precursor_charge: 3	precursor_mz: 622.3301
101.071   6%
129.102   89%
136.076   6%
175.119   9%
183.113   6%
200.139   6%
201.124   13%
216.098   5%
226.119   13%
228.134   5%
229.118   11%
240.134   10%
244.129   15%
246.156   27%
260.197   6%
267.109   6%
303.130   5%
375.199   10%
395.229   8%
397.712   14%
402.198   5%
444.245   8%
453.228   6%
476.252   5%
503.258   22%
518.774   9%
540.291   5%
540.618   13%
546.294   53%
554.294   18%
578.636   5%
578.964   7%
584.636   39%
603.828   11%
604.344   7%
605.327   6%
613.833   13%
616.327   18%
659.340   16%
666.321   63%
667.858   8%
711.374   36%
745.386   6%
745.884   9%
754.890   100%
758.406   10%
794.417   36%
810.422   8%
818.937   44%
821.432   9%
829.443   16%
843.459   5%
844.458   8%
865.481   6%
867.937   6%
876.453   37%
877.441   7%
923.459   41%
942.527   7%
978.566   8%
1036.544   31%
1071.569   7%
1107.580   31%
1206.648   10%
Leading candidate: LDKSSQVALEKYQEAR
Posterior probability: 99%
Other candidates: nothing close
Mods: none
Calculated mass: 1863.9690 Da
Mass error: -0.3 ppm
Matched intensity: 76%
Protein's organism: Cellulophaga lytica
Neutral mass: 1863.968 Da
Residues the ladder does not order: none
Peak identities: imm. Q (101.071), imm. Y (136.076), y1 (175.119), int(QV-CO) (200.139), a2 (201.124), int(SQ) (216.098), int(QV) (228.134), b2 (229.118), int(DK) (244.129), y2 (246.156), int(SSQ) (303.130), y3 (375.199), y6^2+ (397.712), int(SSQV) (402.198), b4 (444.245), y7-H2O^2+ (453.228), y4 (503.258), y8^2+ (518.774), y14^3+ (546.294), y9^2+ (554.294), y15^3+ (584.636), y10^2+ (603.828), prec-H2O^3+ (616.327), b6 (659.340), y5 (666.321), y11^2+ (667.858), y12^2+ (711.374), y13^2+ (754.890), b7 (758.406), y6 (794.417), b14^2+ (810.422), y14^2+ (818.937), b8 (829.443), y15-NH3^2+ (867.937), y15^2+ (876.453), y7 (923.459), b9 (942.527), y8 (1036.544), b10 (1071.569), y9 (1107.580), y10 (1206.648)

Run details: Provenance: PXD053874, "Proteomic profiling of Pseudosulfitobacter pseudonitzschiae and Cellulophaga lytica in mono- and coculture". Species in the dataset: Cellulophaga lytica and Pseudosulfitobacter pseudonitzschiae. Sample conditions: material: cells from agar colonies; medium: RMAR agar (1.2% agar). Proteins were subjected to digestion with trypsin. Run on Orbitrap Exploris 480, fragmented with HCD.